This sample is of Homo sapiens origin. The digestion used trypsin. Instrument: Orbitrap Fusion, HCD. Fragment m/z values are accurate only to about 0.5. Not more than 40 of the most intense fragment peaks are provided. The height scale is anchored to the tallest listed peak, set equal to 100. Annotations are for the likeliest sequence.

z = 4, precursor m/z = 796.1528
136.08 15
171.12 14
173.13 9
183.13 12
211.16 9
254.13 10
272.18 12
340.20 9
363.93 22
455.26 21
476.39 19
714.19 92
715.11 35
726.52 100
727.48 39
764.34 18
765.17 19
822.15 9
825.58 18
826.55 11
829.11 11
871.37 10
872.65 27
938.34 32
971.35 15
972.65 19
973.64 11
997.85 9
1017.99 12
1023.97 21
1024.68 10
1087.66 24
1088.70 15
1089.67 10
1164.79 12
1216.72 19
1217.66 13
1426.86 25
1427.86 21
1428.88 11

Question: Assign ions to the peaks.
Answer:
136.08,imm Y
171.12,b_2
254.13,b_3-H2O
272.18,b_3
363.93,y_6 2+
714.19,y_12 2+
726.52,y_6
727.48,y_6 M+1
822.15,y_21 3+
825.58,y_7
826.55,y_7 M+1
829.11,y_14 2+
871.37,y_22 3+
872.65,y_15 2+
972.65,y_8
973.64,y_8 M+1
997.85,y_17 2+
1087.66,y_9
1088.70,y_9 M+1
1216.72,y_10
1217.66,y_10 M+1
1426.86,y_12
1427.86,y_12 M+1

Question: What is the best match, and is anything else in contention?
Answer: IGTVSIFHMSDSYSETPLEDFVPQKVVR, probability 99%

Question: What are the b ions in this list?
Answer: b2 and b3.